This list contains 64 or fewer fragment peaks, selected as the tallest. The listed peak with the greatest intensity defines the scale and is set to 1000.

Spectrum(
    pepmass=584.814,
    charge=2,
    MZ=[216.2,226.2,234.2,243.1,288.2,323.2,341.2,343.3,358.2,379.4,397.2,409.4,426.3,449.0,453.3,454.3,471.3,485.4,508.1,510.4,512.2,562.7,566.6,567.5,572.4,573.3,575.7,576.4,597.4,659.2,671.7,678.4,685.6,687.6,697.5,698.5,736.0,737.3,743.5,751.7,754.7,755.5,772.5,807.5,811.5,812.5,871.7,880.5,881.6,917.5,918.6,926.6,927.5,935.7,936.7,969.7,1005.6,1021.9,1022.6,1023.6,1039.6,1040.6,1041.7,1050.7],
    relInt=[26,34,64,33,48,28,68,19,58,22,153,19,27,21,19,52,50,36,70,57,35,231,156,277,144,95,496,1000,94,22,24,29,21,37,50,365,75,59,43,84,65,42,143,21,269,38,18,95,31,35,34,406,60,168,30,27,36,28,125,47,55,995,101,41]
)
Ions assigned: 216.2 y2-H2O | 226.2 b2-NH3 | 234.2 y2 | 341.2 b3-NH3 | 358.2 b3 | 397.2 y3 | 453.3 b4-H2O | 454.3 b4-NH3 | 471.3 b4 | 510.4 y4 | 572.4 b5 | 575.7 precursor-H2O++ | 597.4 y5 | 698.5 y6 | 772.5 b7 | 811.5 y7 | 812.5 y7 iso1 | 917.5 b8-H2O | 926.6 y8 | 927.5 y8 iso1 | 935.7 b8 | 936.7 b8 iso1 | 1005.6 b9-NH3 | 1022.6 b9 | 1040.6 y9 | 1041.7 y9 iso1
Potential peptides: {"KNDITSIYSK": 0.99}
Theoretical neutral mass: 1167.6136 Da
Explained intensity: 57%
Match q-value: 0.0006
From protein: Phage cI-like repressor (NWMN_0994, A0A0H3K845)
Neutral mass: 1167.613 Da
Residues the ladder does not order: none

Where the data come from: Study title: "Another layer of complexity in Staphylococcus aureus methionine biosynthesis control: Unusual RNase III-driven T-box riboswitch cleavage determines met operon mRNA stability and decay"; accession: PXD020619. The sample is from Staphylococcus aureus subsp. aureus str. Newman. Sample details: strain: Newman; material: cells; medium: chemically defined medium without methionine; treatment: methionine addition after methionine deprivation; dose: 10 mM methionine. The peptides result from digestion with trypsin. Low-resolution MS/MS; allow 0.5 m/z on fragment masses.